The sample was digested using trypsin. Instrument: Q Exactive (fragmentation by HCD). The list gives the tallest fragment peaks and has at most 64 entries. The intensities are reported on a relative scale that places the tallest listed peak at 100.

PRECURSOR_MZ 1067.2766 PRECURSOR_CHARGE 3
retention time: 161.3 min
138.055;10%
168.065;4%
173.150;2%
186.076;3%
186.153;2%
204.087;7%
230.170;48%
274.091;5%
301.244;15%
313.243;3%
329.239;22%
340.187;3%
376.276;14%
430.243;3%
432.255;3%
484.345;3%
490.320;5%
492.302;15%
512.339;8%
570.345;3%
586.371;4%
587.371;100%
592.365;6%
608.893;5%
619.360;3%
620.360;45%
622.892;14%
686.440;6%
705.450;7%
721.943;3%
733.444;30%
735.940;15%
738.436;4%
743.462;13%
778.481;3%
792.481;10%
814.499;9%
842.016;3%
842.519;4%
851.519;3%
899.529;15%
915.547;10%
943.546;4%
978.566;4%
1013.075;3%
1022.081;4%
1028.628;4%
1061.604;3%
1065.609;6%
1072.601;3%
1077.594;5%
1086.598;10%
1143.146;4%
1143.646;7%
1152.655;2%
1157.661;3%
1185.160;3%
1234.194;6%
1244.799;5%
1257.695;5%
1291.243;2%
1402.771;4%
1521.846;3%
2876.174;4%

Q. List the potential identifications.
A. [TMT6plex]-VYQIPGK[TMT6plex]PEIVDSASELTAGVPNK[TMT6plex]
Reliability: confident
Alternatives: -

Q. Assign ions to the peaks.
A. y1 376.276, y2 490.320, y3 587.371, y4 686.440, y5 743.462, y6 814.499, y7 915.547, y8 1028.628, y12 1402.771, y20²⁺ 1234.194, b1 329.239, b2 492.302, b3 620.360, b4 733.444, b7²⁺ 622.892, b9²⁺ 735.940, b10²⁺ 792.481, b11²⁺ 842.016, b12²⁺ 899.529, b14²⁺ 978.566, b15²⁺ 1022.081, b16²⁺ 1086.598, b17²⁺ 1143.146, b20²⁺ 1257.695, y3-NH3 570.345, b15-H2O²⁺ 1013.075, b16-H2O²⁺ 1077.594, b18-NH3²⁺ 1185.160, a1 301.244, a3 592.365, a4 705.450, prec-NH3³⁺ 1061.604, internal PEI 340.187, internal PGK[TMT6plex] 512.339, internal PGK[TMT6plex]PE 738.436, internal PGK[TMT6plex]PEI 851.519, cleaved tag 230.170, b11²⁺ M+1 842.519, b17²⁺ M+1 1143.646

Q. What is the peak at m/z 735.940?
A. m/z 735.940 corresponds to b9²⁺, i.e. the first 9 residues (VYQIPGKPE), charge 2+.

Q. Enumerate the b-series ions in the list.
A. b1, b2, b3, b4, b7, b9, b10, b11, b12, b14, b15, b16, b17 and b20.

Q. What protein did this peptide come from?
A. Advanced glycosylation end product-specific receptor (AGER, Q15109), residues 117 to 140.